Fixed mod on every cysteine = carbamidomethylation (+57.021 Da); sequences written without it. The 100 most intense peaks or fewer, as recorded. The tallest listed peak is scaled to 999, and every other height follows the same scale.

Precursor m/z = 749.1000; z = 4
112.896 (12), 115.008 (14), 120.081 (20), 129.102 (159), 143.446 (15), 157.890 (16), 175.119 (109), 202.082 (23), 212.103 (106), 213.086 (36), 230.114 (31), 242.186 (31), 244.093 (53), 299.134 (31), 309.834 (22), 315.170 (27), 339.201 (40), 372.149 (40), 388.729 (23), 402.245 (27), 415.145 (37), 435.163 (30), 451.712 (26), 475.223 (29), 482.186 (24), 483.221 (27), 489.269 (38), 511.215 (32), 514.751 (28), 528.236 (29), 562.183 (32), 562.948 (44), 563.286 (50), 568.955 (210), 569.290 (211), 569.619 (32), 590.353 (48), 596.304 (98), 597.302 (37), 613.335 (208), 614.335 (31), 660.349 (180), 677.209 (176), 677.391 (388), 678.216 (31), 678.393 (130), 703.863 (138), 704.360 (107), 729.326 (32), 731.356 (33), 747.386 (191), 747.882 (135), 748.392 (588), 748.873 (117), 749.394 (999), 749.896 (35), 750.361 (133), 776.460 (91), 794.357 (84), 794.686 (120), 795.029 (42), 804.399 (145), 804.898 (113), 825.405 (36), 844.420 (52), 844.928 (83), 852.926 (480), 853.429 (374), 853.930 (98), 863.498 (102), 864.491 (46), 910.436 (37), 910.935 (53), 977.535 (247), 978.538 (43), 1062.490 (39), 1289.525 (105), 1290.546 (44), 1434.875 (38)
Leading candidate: IKDQQPDSDM[Oxidation]DPNSSGEGVNSVSSSIKR
Chance of being right: 0.99
Mods: oxidation on M10; Calculated monoisotopic mass: 2992.3680 Da; Precursor mass error: +1.0 ppm; Matched intensity: 65%; Protein match: Transformation/transcription domain-associated protein (TRRAP, Q9Y4A5); Residues: 2021-2048; Measured neutral mass: 2992.371 Da; Order not fixed by the main ion series: I1-K2, D3-Q5, P6-D7, S8-M10, G16-V19, S24-K27
Annotated peaks: 175.12 -> y1 | 202.08 -> internal NS | 212.10 -> internal PN | 213.09 -> internal PD | 242.19 -> b2 | 244.09 -> internal DQ | 299.13 -> internal PNS | 339.20 -> y6^2 | 372.15 -> internal DQQ | 388.73 -> y7^2 | 415.15 -> internal PDSD | 489.27 -> y9^2 | 562.18 -> internal PDSDM[Oxidation] | 568.96 -> y17^3 | 569.29 -> y17^3 13C | 590.35 -> y5 | 596.30 -> b5-NH3 | 597.30 -> b5-NH3 13C | 613.34 -> b5 | 614.34 -> b5 13C | 660.35 -> y13^2 | 677.21 -> internal PDSDM[Oxidation]D | 677.39 -> y6 | 678.22 -> internal PDSDM[Oxidation]D 13C | 678.39 -> y6 13C | 703.86 -> y14^2 | 704.36 -> y14^2 13C | 747.39 -> y15^2 | 747.88 -> y15^2 13C | 776.46 -> y7 | 794.36 -> y23^3 | 794.69 -> y23^3 13C | 804.40 -> y16^2 | 804.90 -> y16^2 13C | 825.41 -> b7 | 844.42 -> y17-NH3^2 | 844.93 -> y17-NH3^2 13C | 852.93 -> y17^2 | 853.43 -> y17^2 13C | 853.93 -> y17^2 13C2 | 863.50 -> y8 | 910.44 -> y18^2 | 910.94 -> y18^2 13C | 977.54 -> y9 | 978.54 -> y9 13C | 1289.53 -> b11

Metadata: Organism: Homo sapiens. Digestion: trypsin. Precursors were fragmented using HCD.